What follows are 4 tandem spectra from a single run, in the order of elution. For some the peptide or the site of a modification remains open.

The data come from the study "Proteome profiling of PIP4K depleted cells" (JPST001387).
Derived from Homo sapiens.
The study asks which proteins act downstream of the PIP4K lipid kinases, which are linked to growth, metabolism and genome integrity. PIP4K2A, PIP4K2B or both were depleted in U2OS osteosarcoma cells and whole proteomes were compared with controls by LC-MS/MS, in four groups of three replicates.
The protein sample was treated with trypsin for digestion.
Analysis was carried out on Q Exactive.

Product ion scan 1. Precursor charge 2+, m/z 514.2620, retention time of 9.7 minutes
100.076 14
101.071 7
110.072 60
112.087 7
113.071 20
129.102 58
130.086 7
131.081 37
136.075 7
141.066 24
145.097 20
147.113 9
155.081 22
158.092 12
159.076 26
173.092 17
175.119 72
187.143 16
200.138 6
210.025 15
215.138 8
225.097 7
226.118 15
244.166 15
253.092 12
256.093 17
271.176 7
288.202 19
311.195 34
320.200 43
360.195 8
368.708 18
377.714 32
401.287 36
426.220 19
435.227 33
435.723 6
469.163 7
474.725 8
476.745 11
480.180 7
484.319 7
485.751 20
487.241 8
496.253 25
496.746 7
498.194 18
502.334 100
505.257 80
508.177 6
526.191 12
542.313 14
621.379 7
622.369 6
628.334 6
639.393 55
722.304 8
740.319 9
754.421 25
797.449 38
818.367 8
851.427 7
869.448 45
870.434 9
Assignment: GTDDHTLIR
Conf.: 0.99
Organism: Homo sapiens
Peak assignments: 502.334 y4; 505.257 precursor-18^2; 175.119 y1; 110.072 imm(H); 639.393 y5; 869.448 y7; 320.200 y5^2; 131.081 a2; 401.287 y3; 311.195 y5-18^2; 435.227 y7^2; 377.714 y6^2; 159.076 b2; 754.421 y6; 141.066 b2-18; 485.751 y8^2; 288.202 y2; 426.220 y7-18^2; 368.708 y6-18^2; 498.194 a5; 256.093 b3-18; 187.143 internal TL-28; 526.191 b5; 253.092 internal DH; 158.092 y1-17; 476.745 y8-18^2; 740.319 b7; 722.304 b7-18; 215.138 internal TL; 112.087 imm(R-17); 484.319 y4-18; 621.379 y5-18; 225.097 internal DH-28; 271.176 y2-17; 508.177 b5-18; 622.369 y5-17

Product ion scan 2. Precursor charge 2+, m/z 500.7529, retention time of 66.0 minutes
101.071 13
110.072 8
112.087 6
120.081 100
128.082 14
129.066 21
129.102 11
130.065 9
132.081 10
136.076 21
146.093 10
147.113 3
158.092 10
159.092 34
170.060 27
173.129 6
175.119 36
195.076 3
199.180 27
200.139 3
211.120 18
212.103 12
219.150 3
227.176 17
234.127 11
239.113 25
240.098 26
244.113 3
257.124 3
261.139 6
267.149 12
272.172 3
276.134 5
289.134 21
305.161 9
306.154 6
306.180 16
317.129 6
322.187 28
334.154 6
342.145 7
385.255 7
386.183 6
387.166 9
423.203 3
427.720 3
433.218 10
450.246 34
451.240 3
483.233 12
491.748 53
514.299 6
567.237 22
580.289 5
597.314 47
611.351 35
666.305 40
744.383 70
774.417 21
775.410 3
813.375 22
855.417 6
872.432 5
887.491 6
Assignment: QQFFQFR
Conf.: 0.99
Organism: Escherichia coli
Peak assignments: 120.081 imm(F); 744.383 y5; 491.748 precursor-18^2; 597.314 y4; 175.119 y1; 450.246 y3; 322.187 y2; 240.098 b2-17; 239.113 b2-18; 101.071 a1; 433.218 y3-17; 158.092 y1-17; 305.161 y2-17; 387.166 b3-17; 112.087 imm(R-17); 855.417 y6-17; 386.183 b3-18; 276.134 internal QF; 580.289 y4-17; 423.203 internal QFF; 257.124 b2

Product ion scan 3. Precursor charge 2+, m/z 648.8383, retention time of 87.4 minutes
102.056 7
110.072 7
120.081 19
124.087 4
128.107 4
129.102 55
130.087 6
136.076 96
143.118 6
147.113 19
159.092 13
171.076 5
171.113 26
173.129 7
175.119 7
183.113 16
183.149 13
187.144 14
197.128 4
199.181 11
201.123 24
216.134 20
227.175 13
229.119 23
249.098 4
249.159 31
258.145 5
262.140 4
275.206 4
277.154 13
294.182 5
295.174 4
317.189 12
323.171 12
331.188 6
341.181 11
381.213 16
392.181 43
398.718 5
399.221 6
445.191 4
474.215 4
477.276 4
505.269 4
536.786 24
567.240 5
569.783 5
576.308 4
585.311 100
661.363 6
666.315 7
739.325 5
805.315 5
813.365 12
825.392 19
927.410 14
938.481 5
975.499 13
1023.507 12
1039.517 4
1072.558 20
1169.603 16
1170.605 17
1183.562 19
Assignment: IGSTIDDTISKF
Conf.: 0.95
Organism: Homo sapiens
Peak assignments: 171.113 b2; 120.081 imm(F); 825.392 y7; 381.213 y3; 277.154 y2-17; 341.181 b4-18; 143.118 a2; 938.481 y8; 258.145 b3; 294.182 y2; 477.276 y4-17; 1039.517 y9

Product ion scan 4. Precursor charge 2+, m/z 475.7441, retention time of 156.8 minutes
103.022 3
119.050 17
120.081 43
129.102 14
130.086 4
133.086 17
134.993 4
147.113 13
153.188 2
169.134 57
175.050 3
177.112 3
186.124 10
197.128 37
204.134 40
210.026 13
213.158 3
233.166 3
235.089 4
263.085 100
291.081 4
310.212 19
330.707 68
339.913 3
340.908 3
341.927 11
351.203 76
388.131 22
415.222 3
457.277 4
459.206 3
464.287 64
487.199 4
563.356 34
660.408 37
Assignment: C(pyrocam)FPVIFGK
Conf.: 0.75
Peak assignments: 263.085 a2; 351.203 y3; 330.707 y6^2; 464.287 y4; 169.134 internal PV-28; 120.081 imm(F); 204.134 y2; 197.128 internal PV; 660.408 y6; 563.356 y5; 388.131 b3; 310.212 internal PVI; 129.102 y1-18; 147.113 y1; 186.124 y2-18; 487.199 b4; 130.086 y1-17; 291.081 b2; 459.206 a4; 213.158 internal VI